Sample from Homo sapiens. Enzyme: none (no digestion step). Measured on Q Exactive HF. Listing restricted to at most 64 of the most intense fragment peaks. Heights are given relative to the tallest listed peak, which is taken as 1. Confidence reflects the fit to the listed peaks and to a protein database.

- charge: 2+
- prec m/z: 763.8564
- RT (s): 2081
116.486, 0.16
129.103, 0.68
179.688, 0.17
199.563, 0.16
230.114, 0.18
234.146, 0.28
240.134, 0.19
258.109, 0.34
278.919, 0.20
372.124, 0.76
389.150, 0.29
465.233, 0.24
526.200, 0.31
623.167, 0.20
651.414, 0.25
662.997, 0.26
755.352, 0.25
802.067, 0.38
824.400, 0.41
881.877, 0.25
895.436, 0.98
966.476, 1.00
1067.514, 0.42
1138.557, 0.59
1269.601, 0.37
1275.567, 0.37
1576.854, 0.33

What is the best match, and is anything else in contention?
QEMATAASSSSLEKS [very strong]

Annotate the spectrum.
230.114 = a2 | 234.146 = y2 | 258.109 = b2 | 372.124 = b3-NH3 | 389.150 = b3 | 824.400 = y8 | 895.436 = y9 | 966.476 = y10 | 1067.514 = y11 | 1138.557 = y12 | 1269.601 = y13

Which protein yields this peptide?
Actin, cytoplasmic 2 (ACTG1, P63261), residues 225 to 239 (not unique: other genes encoding it, 2).

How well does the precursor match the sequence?
That is an error of +3.4 ppm, since the calculated m/z is 763.8538.